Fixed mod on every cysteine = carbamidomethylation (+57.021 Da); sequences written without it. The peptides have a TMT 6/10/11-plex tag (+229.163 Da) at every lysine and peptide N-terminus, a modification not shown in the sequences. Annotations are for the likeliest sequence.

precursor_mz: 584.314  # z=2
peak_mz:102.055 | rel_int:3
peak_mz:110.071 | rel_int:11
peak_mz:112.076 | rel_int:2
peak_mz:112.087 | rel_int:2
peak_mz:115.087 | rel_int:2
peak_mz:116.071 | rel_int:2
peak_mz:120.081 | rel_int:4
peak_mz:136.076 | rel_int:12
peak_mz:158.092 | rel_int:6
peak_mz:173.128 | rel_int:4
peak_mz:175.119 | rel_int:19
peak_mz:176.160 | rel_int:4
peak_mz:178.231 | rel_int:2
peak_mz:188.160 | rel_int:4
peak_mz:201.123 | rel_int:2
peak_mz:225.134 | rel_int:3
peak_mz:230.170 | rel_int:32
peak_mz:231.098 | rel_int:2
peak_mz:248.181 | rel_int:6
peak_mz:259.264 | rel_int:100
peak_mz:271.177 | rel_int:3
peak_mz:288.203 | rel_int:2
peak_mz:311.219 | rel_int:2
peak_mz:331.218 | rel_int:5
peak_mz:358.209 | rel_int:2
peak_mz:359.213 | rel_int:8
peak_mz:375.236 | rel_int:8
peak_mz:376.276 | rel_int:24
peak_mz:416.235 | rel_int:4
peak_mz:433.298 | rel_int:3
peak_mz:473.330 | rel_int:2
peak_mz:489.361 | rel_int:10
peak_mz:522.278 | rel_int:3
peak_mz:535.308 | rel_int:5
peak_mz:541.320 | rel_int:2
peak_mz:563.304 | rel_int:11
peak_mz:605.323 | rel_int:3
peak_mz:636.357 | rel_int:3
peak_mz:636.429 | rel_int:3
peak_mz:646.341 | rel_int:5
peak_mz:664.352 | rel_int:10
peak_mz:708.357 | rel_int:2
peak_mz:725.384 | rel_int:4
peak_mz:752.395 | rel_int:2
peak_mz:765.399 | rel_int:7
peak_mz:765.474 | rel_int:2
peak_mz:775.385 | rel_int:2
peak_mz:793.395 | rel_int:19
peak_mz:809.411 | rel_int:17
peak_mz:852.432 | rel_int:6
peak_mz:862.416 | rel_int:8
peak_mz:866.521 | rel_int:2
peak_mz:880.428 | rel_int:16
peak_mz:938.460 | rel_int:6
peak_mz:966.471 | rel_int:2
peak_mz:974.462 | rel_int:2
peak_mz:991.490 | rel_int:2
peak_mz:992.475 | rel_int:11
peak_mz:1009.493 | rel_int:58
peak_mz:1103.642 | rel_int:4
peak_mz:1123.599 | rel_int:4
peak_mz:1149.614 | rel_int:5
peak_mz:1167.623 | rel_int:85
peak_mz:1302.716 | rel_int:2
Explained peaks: [(102.055, "Imm-E"), (112.087, "Imm-R-17"), (120.081, "Imm-F"), (158.092, "y1-17"), (175.119, "y1"), (230.170, "intact tag"), (271.177, "y2-17"), (288.203, "y2"), (331.218, "a1"), (358.209, "y3-17"), (359.213, "b1"), (375.236, "y3"), (416.235, "b2"), (535.308, "a3"), (563.304, "b3"), (605.323, "y5"), (636.357, "a4"), (646.341, "b4-18"), (664.352, "b4"), (752.395, "y6"), (765.399, "a5"), (775.385, "b5-18"), (793.395, "b5"), (809.411, "y7"), (852.432, "a6"), (862.416, "b6-18"), (880.428, "b6"), (1167.623, "prec")]
Call: EGFTESLR (confidence 0.99)
Modified residues: only the fixed ones; Calculated monoisotopic mass: 1166.6134 Da; Intensity explained: 49%; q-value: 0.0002; Protein: Uncharacterized membrane protein YfkQ (yfkQ, O34486); Residues: 157-164; Organism: Bacillus subtilis; Measured neutral mass: 1166.613 Da; Residues the ladder does not order: none

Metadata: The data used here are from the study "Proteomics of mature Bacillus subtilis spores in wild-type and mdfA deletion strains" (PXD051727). organism=Bacillus subtilis PY79. Sample conditions: strain: PY79; material: mature spores; extract: high pH reversed-phase peptide fraction; fraction: 2. Enzyme: trypsin. Mass spectrometer: Orbitrap Fusion.